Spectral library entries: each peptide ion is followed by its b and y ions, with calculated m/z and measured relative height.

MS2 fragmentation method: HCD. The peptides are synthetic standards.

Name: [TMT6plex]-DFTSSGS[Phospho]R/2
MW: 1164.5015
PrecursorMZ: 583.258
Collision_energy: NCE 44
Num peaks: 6
175.119 100 y1
345.197 32 b1
492.266 18 b2
593.313 16 b3
680.345 13 b4
767.377 6 b5

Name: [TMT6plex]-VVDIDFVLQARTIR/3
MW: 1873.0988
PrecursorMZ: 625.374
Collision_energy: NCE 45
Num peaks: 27
175.119 54 y1
288.203 6 y2
308.698 1 y5 2+
329.239 30 b1
372.727 2 y6 2+
389.251 9 y3
428.307 16 b2
478.804 3 y8 2+
543.334 78 b3
545.352 2 y4
552.338 19 y9 2+
609.851 1 y10 2+
616.389 2 y5
656.418 14 b4
666.393 10 y11 2+
723.907 2 y12 2+
743.435 2 b11 2+
744.448 4 y6
771.445 100 b5
773.441 6 y13 2+
857.532 6 y7
918.513 18 b6
956.600 2 y8
1017.582 6 b7
1103.668 2 y9
1130.666 2 b8
1218.695 1 y10

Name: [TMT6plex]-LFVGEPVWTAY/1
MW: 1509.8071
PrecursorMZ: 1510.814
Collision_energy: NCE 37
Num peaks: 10
182.081 1 y1
253.118 1 y2
343.254 70 b1
490.323 100 b2
589.391 47 b3
646.413 54 b4
775.455 70 b5
872.508 28 b6
971.576 15 b7
1157.656 2 b8

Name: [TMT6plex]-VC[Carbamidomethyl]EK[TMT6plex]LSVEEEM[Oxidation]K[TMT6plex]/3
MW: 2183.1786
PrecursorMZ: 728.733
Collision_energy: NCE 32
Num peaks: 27
329.239 38 b1
376.276 27 y1
488.289 34 b4 2+
489.269 8 b2
523.311 15 y2
544.831 54 b5 2+
588.347 100 b6 2+
618.312 20 b3
637.881 66 b7 2+
652.354 14 y3
702.402 88 b8 2+
766.923 74 b9 2+
781.396 17 y4
783.944 15 y9 2+
831.445 68 b10 2+
848.466 5 y10 2+
904.962 11 b11 2+
910.439 20 y5
928.481 28 y11 2+
975.570 4 b4
1009.507 9 y6
1088.654 5 b5
1096.539 11 y7
1175.686 4 b6
1209.623 4 y8
1532.839 3 b9
1808.917 4 b11

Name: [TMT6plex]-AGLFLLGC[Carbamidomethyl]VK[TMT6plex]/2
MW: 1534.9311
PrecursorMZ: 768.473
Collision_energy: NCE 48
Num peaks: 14
301.207 41 b1
358.229 89 b2
376.276 42 y1
471.313 100 b3
475.344 13 y2
618.381 83 b4
635.375 6 y3
692.396 20 y4
731.465 30 b5
805.480 11 y5
844.549 7 b6
901.571 6 b7
918.564 4 y6
1065.633 2 y7